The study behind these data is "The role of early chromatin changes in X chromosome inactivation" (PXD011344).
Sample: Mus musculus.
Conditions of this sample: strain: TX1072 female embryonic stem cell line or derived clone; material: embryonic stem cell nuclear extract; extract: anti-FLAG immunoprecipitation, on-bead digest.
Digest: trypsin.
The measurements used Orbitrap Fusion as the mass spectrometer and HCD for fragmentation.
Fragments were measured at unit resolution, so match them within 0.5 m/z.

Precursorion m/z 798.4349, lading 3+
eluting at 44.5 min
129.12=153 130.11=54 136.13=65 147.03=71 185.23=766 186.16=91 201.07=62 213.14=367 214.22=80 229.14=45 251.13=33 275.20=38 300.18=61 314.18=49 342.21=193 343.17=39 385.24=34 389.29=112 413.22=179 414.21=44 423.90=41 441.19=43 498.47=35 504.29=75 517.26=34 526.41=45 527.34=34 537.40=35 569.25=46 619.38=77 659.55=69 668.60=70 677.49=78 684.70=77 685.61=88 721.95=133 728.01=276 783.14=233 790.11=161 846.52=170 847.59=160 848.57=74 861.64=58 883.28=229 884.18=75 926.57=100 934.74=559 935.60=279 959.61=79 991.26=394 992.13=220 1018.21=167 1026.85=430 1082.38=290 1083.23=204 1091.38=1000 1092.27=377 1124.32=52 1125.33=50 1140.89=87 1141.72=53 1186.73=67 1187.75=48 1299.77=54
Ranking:
- LVEALCAEHQINLIKVDDNKK (prob. 0.99)
Modified residues: none
Chemical formula: C104H177N29O33S
Calculated monoisotopic mass: 2392.2784 Da
Precursor mass error: +1.9 ppm
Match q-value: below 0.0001
Measured neutral mass: 2392.283 Da
Stretches of unproven order: A7-E8, H9-Q10, N12-L13, K15-V16
Fragment ions: 1091.38 [y19^2], 185.23 [a2], 934.74 [y16^2], 1026.85 [y18^2], 991.26 [y17^2], 213.14 [b2], 728.01 [y19^3], 783.14 [y13^2], 883.28 [y15^2], 342.21 [b3], 413.22 [b4], 846.52 [y7], 129.12 [y1-18], 389.29 [y3], 1140.89 [y20^2], 959.61 [y8], 619.38 [y5], 504.29 [y4], 147.03 [y1], 1186.73 [y10], 1299.77 [y11], 1124.32 [b20^2], 314.18 [a3], 1187.75 [y10+i], 526.41 [b5], 414.21 [b4+i], 423.90 [y7^2], 275.20 [y2], 385.24 [a4]